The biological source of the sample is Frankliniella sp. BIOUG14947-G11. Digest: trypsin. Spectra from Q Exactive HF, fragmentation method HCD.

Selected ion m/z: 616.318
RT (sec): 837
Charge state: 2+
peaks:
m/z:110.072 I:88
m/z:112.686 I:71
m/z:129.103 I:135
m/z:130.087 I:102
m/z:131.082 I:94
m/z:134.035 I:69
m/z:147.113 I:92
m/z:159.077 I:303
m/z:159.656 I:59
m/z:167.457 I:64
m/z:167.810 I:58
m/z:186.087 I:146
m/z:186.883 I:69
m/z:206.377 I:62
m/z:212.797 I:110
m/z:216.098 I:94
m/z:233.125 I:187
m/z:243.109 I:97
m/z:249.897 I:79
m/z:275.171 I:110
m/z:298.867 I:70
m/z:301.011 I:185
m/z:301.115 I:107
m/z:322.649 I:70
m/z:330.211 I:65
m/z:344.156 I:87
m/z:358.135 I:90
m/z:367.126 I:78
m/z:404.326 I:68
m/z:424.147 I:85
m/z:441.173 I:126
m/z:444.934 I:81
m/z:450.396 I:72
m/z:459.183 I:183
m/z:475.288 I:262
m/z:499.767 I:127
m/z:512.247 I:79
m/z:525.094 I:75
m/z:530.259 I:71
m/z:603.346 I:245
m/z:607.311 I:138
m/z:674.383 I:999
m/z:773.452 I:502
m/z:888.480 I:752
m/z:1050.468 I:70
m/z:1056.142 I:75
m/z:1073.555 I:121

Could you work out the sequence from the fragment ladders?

Neutral mass 1230.621 Da (precursor m/z 616.318, 2+).

y ions, from the C-terminus, starting at water plus a proton (19.018):
y1 147.113: +128.095 = K
y2 275.171: +128.058 = Q
y(n) 475.288: +200.117 = a mass that would fit L/I + S, or T + V
y(n) 603.346: +128.058 = Q
y(n) 674.383: +71.037 = A
y(n) 773.452: +99.069 = V
y(n) 888.480: +115.028 = D
y(n) 1073.555: +185.075 = a mass that would fit A + N, or G + Q
Intact peptide (MH+) less the final y ion: 158.07 = a mass that would fit A + S, or G + T

b ions: N-terminus first, starting mass one proton (1.007):
b2 159.077: +158.070 = a mass that would fit A + S, or G + T
b3 216.098: +57.021 = G
b4 344.156: +128.058 = Q
b5 459.183: +115.027 = D

Partial sequence: (158.070 Da)GQDVAQ(200.117 Da)QK.

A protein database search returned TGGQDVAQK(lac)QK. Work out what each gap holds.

158.070 Da is TG, whose residues add up to 158.069.
200.117 Da is K(lac), whose residues add up to 200.116.
The peptide's calculated mass is 1230.620 Da.

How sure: very likely, 90%
Matched peaks: {"y1": 147.113, "y2": 275.171, "y3": 475.288, "y4": 603.346, "y5": 674.383, "y6": 773.452, "y7": 888.480, "y9": 1073.555, "b2": 159.077, "b3": 216.098, "b4": 344.156, "b5": 459.183, "y1-H2O": 129.103, "y1-NH3": 130.087, "y8-H2O 2+": 499.767, "b5-H2O": 441.173, "a2": 131.082, "parent-H2O 2+": 607.311, "internal GQ": 186.087, "internal GGQ": 243.109, "internal GQD": 301.115, "internal GGQD": 358.135}